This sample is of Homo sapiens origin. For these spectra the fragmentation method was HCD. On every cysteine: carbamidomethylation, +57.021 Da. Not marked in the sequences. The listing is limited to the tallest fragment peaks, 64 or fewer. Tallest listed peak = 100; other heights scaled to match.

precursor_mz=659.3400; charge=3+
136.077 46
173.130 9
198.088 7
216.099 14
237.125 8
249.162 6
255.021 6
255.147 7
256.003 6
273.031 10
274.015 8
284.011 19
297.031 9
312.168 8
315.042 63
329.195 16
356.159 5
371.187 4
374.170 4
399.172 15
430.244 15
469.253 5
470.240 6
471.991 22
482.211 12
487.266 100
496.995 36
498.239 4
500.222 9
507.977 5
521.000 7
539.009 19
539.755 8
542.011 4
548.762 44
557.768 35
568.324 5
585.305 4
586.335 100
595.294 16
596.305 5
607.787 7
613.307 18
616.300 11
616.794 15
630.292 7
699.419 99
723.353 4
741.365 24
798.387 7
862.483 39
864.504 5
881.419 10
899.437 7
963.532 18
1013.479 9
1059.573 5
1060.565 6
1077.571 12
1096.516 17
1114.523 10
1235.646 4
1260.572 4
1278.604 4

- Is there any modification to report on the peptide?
  Yes. On the peptide: oxidation on M4.

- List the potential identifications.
  PGPM[Oxidation]TLQGTNTYLVGTGPR
Reliability: 0.99
Not ruled out: none

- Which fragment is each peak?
  329.195 -> y3 +GPR, 430.244 -> y4 +T, 487.266 -> y5 +G, 586.335 -> y6 +V, 699.419 -> y7 +L, 862.483 -> y8 +Y, 963.532 -> y9 +T, 1077.571 -> y10 +N, 1235.646 -> y12 +GT, 399.172 -> b4, 500.222 -> b5 +T, 613.307 -> b6 +L, 741.365 -> b7 +Q, 798.387 -> b8 +G, 899.437 -> b9 +T, 1013.479 -> b10 +N, 1114.523 -> b11 +T, 255.147 -> y2-NH3, 312.168 -> y3-NH3, 469.253 -> y5-H2O, 470.240 -> y5-NH3, 568.324 -> y6-H2O, 1059.573 -> y10-H2O, 482.211 -> b5-H2O, 595.294 -> b6-H2O, 723.353 -> b7-H2O, 881.419 -> b9-H2O, 1096.516 -> b11-H2O, 1260.572 -> b12-NH3, 198.088 -> internal TN-H2O, 216.099 -> internal TN, 374.170 -> internal GTNT, 136.077 -> imm(Y)

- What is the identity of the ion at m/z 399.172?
  The identity of the m/z 399.172 peak is b4: the first 4 residues (PGPM), charge 1+.

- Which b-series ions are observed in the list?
  b4, b5, b6, b7, b8, b9, b10 and b11.